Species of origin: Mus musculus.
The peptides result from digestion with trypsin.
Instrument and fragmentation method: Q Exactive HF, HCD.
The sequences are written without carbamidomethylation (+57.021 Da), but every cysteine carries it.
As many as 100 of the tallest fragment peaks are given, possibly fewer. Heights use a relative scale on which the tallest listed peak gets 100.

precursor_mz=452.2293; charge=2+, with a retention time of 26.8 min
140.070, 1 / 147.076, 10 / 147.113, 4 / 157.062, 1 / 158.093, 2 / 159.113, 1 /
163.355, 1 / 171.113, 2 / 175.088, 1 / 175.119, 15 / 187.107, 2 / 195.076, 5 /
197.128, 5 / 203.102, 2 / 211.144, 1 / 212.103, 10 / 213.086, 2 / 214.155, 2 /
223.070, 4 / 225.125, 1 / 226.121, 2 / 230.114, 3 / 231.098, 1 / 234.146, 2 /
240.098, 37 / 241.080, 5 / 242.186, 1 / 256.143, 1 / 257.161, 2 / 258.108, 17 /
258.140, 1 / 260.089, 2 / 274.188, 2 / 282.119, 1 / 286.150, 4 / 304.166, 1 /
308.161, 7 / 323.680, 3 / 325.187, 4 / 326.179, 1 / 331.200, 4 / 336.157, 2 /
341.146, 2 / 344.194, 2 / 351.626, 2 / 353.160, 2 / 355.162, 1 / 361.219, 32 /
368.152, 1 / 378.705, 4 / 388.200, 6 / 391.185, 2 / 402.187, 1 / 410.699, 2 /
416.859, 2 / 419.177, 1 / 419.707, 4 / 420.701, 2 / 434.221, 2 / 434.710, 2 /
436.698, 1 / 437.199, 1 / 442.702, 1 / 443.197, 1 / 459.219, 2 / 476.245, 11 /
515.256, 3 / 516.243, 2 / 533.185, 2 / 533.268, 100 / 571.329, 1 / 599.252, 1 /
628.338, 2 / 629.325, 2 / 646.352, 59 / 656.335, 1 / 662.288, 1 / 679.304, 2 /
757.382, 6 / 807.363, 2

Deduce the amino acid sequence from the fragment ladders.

Precursor m/z = 452.2293, charge = 2+, neutral mass = 902.444 Da.

The y series goes from the C-terminus, and its starting value is water plus a proton (19.018):
y1 175.119: +156.101 = R
y2 274.188: +99.069 = V
y3 361.219: +87.031 = S
y4 476.245: +115.026 = D
y5 533.268: +57.023 = G
y6 646.352: +113.084 = L/I
The gap from the last y ion to the whole peptide (MH+) is 257.10, which corresponds to possibly A + W, or C(+57.02) + P, or E + Q

From these steps alone: (257.10 Da)LGDSVR. Mass does not tell L from I, so L stands for either.

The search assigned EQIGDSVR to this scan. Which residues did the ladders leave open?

Gap 257.10 -> EQ (257.101)
Total: 902.446 Da calculated, 902.444 Da from the precursor.

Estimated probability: 99%
Annotation: 158.093 y1-NH3, 159.113 internal SV-CO, 171.113 internal IG, 175.119 y1, 187.107 internal SV, 230.114 a2, 240.098 b2-H2O, 241.080 b2-NH3, 257.161 y2-NH3, 258.108 b2, 260.089 internal GDS, 274.188 y2, 323.680 y6++, 344.194 y3-NH3, 361.219 y3, 378.705 y7-H2O++, 459.219 y4-NH3, 476.245 y4, 515.256 y5-H2O, 516.243 y5-NH3, 533.268 y5, 628.338 y6-H2O, 629.325 y6-NH3, 646.352 y6, 757.382 y7-NH3